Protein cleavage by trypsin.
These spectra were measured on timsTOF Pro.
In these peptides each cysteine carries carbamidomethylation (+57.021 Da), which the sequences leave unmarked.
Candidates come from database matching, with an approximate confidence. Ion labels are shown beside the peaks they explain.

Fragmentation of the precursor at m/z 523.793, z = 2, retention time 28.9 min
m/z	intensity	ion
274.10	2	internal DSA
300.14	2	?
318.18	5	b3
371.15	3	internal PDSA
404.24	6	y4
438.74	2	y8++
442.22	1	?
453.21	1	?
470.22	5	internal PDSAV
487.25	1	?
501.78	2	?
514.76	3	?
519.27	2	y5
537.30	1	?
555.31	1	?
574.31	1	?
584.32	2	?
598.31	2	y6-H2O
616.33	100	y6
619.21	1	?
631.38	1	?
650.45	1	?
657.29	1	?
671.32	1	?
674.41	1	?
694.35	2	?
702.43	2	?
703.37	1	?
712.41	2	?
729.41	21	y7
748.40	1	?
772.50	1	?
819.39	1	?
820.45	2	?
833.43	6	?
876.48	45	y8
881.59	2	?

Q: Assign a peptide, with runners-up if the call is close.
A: {"GIFLPDSAVK": "99%"}

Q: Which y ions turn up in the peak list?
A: y4, y5, y6, y7 and y8.

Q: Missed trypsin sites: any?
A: Missed sites: 0.